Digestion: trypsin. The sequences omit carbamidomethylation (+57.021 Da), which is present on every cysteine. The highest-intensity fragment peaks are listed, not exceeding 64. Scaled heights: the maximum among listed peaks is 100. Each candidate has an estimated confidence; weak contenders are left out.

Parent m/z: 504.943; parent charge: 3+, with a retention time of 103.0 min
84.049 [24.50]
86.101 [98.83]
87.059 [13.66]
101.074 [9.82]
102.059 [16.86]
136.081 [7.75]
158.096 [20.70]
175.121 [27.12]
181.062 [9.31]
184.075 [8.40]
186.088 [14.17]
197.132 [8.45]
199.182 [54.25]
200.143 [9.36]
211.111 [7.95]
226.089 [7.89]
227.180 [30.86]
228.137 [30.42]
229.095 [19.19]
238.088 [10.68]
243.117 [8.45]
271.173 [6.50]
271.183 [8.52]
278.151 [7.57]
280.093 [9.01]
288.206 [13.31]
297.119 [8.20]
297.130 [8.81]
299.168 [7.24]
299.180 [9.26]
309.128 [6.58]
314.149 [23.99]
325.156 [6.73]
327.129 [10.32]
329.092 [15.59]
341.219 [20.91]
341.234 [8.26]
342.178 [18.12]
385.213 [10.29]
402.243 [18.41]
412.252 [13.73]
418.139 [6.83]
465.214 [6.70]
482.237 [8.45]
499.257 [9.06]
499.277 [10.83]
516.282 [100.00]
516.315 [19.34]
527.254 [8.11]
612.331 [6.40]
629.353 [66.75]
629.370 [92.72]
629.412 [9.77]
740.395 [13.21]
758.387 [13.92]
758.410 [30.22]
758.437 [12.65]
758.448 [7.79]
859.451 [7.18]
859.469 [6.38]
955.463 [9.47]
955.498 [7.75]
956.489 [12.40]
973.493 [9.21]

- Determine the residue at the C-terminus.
  R, arginine.

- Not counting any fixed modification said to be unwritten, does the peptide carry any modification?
  None to report.

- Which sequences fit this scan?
  IINAQNTEINNLR
Estimated confidence: 0.99

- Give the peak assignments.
  y4 (516.282), y5 (629.370), a2 (199.182), y6 (758.410), y1 (175.121), b3 (341.219), y3 (402.243), int. INN (342.178), b4 (412.252), y2 (288.206), y6-H2O (740.395), y8-NH3 (956.489), prec-NH3^3+ (499.277), y3-NH3 (385.213), y8 (973.493), y4-NH3 (499.257), y8-H2O (955.498), int. INA (299.168), y2-NH3 (271.173), y5-NH3 (612.331), y7 (859.469)

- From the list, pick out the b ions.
  b3 and b4.

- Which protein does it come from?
  Tat pathway signal sequence domain protein (AA973_02775, A0A1A9H8K6, Helicobacter pylori), residues 41 to 53.

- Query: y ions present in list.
  y1, y2, y3, y4, y5, y6, y7 and y8.

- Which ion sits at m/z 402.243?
  The peak at m/z 402.243 is assigned to y3, which represents the last 3 residues (NLR), charge 1+.